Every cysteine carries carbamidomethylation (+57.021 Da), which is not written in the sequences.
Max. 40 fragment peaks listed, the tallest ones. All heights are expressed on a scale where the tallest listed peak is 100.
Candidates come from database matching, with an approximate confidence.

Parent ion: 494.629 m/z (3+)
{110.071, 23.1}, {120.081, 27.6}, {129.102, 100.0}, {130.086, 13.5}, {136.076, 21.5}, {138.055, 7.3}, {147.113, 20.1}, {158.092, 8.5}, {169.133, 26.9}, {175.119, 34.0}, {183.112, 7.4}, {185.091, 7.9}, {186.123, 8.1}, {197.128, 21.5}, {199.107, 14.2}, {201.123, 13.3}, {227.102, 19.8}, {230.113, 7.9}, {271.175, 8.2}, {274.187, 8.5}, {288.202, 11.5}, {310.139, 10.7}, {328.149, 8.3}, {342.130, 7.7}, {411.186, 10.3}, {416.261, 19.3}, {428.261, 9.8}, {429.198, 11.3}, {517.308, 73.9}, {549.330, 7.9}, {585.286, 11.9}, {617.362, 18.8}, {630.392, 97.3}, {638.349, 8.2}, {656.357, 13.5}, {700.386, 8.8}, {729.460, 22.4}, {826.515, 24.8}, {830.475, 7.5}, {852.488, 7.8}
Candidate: VKPETTPVITQLR
Estimated probability: 98%
Molecular formula: C66H116N18O20
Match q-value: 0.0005
Taxon: Mytilus edulis
Order taken from the database: V1-T6
Annotated peaks:
175.119	y1
288.202	y2
416.261	y3
517.308	y4
630.392	y5
729.460	y6
826.515	y7
656.357	b6
852.488	b8
158.092	y1-NH3
271.175	y2-NH3
638.349	b6-H2O
169.133	internal-PV-CO
197.128	internal-PV
199.107	internal-TP
227.102	internal-PE
230.113	internal-TQ
310.139	internal-PET-H2O
328.149	internal-PET
429.198	internal-PETT

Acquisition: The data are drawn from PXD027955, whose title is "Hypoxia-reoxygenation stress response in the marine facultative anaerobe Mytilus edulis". The sample was sourced from Mytilus edulis. Experimental condition: material: digestive gland mitochondria; extract: phosphoprotein enrichment; treatment: hypoxia-reoxygenation (10 min anoxia, 15 min reoxygenation). Protein cleavage by trypsin. Recorded on Q Exactive.